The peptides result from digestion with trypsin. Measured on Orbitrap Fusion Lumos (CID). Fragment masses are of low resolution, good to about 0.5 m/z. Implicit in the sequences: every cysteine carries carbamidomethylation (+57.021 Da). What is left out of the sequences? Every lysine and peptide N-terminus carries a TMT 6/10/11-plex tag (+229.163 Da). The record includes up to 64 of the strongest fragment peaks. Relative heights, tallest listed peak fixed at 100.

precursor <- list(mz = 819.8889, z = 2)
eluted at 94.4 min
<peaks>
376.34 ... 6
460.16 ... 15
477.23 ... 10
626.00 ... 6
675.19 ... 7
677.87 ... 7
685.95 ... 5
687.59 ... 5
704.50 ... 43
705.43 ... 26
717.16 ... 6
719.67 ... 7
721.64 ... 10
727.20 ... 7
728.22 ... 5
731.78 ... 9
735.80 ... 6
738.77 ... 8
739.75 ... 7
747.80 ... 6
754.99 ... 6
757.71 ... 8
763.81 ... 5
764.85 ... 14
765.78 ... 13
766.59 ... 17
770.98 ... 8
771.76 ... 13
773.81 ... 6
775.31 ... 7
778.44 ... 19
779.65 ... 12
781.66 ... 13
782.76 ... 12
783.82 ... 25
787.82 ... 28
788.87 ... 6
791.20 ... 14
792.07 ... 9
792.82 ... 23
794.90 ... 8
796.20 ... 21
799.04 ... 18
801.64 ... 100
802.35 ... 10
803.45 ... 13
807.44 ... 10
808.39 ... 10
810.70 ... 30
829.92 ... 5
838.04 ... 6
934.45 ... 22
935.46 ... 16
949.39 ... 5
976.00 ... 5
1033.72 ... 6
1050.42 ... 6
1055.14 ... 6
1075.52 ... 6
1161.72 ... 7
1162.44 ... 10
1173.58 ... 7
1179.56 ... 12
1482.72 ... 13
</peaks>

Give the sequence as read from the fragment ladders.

The precursor m/z of 819.8889 at charge 2+ translates to a neutral mass of 1637.763 Da.

The y-ion series, read from the C-terminus, with a start of 19.018 (water plus a proton):
y1 376.34: +357.32 = K(+229.16)
y2 477.23: +100.89 = T
y4 705.43: +228.20 = possibly D + L/I, or E + V, or M + P, or N + N
y6 935.46: +230.03 = possibly D + D, or E + T, or M + V
y7 1050.42: +114.96 = D
y8 1179.56: +129.14 = E
Subtract the last y ion from the whole peptide (MH+): 459.21 = possibly D + D, or E + T, or M + V, after taking off the terminal +229.16

b series | from N-terminus | start H+ (1.007):
b2 460.16: +459.15 = possibly D + D, or E + T, or M + V, after taking off the terminal +229.16
b4 704.50: +244.34 = possibly D + E, or F + P, or L/I + M, or M(+15.99) + P
b6 934.45: +229.95 = possibly D + D, or E + T, or M + V
b8 1162.44: +227.99 = possibly D + L/I, or E + V, or M + P, or N + N
Taking water and the last b ion from MH+ leaves 458.32 = possibly K(+229.16) + T

Result: [gap 459.15]ED[gap 229.95][gap 227.99]TK, incomplete where a mass is shown.

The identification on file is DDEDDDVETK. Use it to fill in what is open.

[+229.1629]-DD weighs 459.217, for the gap of 459.15.
DD weighs 230.054, for the gap of 229.95.
VE weighs 228.111, for the gap of 227.99.
Whole peptide: calculated 1637.767 Da, measured 1637.763.

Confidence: 0.99
Ions assigned: 376.34 = y1 | 460.16 = b2 | 477.23 = y2 | 704.50 = b4 | 705.43 = y4 | 803.45 = y5-NH3 | 810.70 = precursor-H2O²⁺ | 934.45 = b6 | 935.46 = y6 | 1050.42 = y7 | 1162.44 = b8 | 1179.56 = y8